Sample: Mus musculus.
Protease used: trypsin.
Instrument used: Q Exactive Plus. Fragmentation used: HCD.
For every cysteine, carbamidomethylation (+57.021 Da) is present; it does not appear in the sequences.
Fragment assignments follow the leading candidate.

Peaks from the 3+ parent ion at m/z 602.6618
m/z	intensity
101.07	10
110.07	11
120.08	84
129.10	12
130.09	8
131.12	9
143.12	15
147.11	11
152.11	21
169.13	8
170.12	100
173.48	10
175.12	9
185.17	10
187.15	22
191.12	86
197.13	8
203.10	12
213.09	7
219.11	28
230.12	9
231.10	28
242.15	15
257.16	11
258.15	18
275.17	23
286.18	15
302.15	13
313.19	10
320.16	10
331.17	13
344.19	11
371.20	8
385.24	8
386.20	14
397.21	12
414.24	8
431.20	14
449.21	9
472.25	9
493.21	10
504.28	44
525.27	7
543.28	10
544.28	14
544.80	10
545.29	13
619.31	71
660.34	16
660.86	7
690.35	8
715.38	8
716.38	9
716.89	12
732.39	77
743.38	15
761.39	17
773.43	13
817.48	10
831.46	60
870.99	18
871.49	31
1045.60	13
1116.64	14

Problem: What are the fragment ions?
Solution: immonium Q (101.07) | immonium F (120.08) | y(1)-H2O (129.10) | y(1)-NH3 (130.09) | y(1) (147.11) | a(2) (191.12) | internal TE-CO (203.10) | internal TE-H2O (213.09) | b(2) (219.11) | internal TQ (230.12) | internal TE (231.10) | internal LQ (242.15) | y(2)-H2O (257.16) | y(2)-NH3 (258.15) | y(2) (275.17) | internal AK(hib) (286.18) | b(3)-H2O (302.15) | internal LQA (313.19) | b(3) (320.16) | internal TEL (344.19) | internal ELQ (371.20) | y(3)-NH3 (386.20) | internal QAK(hib) (414.24) | b(4)-H2O (431.20) | b(4) (449.21) | y(4) (504.28) | b(5)-H2O (544.28) | y(5) (619.31) | b(6) (690.35) | y(6) (732.39) | b(7)-H2O (743.38) | b(7) (761.39) | y(7) (831.46) | y(8) (1045.60) | y(9) (1116.64)

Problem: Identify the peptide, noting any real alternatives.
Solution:
  AFTELQAK(hib)VIDTQQK (very likely, 90%)

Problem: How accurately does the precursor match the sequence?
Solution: That is an error of +3.6 ppm, since the calculated m/z is 602.6596.

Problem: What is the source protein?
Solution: Prefoldin subunit 1 (Pfdn1, Q9CWM4), residues 12 to 26.